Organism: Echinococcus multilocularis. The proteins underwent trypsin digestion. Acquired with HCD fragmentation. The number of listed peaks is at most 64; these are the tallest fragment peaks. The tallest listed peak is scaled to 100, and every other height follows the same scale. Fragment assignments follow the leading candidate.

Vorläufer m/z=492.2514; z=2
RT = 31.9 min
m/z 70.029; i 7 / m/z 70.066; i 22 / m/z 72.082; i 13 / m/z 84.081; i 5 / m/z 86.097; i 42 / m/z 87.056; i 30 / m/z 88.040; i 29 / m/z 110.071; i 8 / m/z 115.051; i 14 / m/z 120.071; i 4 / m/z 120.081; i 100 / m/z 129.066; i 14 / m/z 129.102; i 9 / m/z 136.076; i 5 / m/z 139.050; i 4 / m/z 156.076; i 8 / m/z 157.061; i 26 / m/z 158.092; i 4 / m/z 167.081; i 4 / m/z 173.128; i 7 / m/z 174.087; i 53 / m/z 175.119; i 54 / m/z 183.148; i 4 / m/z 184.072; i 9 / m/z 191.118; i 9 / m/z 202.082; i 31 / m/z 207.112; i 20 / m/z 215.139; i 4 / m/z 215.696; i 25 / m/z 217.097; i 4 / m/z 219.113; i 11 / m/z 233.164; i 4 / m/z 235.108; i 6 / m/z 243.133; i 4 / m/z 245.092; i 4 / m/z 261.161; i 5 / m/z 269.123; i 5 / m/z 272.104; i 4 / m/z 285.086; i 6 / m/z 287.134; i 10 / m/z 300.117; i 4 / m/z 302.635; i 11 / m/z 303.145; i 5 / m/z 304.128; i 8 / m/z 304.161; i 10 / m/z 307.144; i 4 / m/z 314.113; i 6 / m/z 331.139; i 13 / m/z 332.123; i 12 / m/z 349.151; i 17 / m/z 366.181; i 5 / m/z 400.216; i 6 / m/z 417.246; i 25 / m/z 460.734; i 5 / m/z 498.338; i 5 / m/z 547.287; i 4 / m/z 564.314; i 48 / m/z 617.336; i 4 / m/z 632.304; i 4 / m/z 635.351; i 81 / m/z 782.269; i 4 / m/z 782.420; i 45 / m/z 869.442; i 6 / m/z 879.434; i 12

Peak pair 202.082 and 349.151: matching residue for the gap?
Difference 147.069, in line with phenylalanine (F) (residue mass 147.068).

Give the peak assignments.
120.08	imm F
635.35	y5
175.12	y1
174.09	a2
564.31	y4
782.42	y6
86.10	imm L/I
202.08	b2
87.06	a1
417.25	y3
207.11	int SF-CO
349.15	b3
331.14	b3-H2O
332.12	b3-NH3
219.11	int FA
287.13	y2-NH3
304.16	y2
191.12	int FA-CO
184.07	b2-H2O
400.22	y3-NH3
235.11	int SF
366.18	int FAF
261.16	int FL
233.16	int FL-CO
243.13	int LE
158.09	y1-NH3
547.29	y4-NH3
617.34	y5-H2O
215.14	int LE-CO
217.10	int SF-H2O

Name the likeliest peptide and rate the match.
{"NSFAFLER": "99%"}

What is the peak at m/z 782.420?
Identity of m/z 782.420: y6 - the last 6 residues (FAFLER), charge 1+.

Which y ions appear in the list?
y1, y2, y3, y4, y5 and y6.

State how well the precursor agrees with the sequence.
Against the calculated m/z of 492.2509, the error is +1.0 ppm.